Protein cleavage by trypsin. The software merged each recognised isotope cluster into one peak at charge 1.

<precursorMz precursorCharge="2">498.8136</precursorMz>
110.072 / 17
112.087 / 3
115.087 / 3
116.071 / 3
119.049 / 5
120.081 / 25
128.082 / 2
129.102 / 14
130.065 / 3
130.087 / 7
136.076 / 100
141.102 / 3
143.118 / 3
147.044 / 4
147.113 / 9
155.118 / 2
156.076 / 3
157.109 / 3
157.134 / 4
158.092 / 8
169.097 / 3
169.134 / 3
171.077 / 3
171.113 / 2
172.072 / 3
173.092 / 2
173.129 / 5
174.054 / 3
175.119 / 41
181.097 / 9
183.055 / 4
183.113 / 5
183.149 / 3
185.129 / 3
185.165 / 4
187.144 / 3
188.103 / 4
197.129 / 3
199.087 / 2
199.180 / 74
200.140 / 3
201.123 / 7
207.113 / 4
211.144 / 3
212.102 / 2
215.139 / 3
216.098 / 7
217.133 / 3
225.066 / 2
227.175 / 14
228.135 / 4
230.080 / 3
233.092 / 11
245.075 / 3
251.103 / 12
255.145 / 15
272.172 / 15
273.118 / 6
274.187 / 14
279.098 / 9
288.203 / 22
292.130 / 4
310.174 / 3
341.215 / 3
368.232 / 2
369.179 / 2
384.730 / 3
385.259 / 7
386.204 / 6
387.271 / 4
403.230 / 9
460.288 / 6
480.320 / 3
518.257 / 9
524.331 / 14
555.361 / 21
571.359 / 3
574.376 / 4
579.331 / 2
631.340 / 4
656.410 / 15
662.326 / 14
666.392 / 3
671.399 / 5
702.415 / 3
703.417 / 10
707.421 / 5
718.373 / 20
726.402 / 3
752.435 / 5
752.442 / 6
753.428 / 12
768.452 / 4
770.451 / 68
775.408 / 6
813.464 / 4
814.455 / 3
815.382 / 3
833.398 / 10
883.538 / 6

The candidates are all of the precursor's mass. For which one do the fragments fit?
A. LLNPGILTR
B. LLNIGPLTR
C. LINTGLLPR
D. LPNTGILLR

Answer: C
Count of matched b and y ions: 6 for A, 6 for B, 9 for C and 4 for D.

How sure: very strong
Marked peaks:
| m/z | ion |
|---|---|
| 112.087 | imm(R-NH3) |
| 157.109 | y1-H2O+ |
| 158.092 | y1-NH3+ |
| 175.119 | y1+ |
| 199.180 | a2+ |
| 227.175 | b2+ |
| 255.145 | y2-NH3+ |
| 272.172 | y2+ |
| 273.118 | internal NTG |
| 341.215 | b3+ |
| 368.232 | y3-NH3+ |
| 385.259 | y3+ |
| 386.204 | internal INTG |
| 555.361 | y5+ |
| 656.410 | y6+ |
| 752.442 | y7-H2O+ |
| 753.428 | y7-NH3+ |
| 770.451 | y7+ |
| 883.538 | y8+ |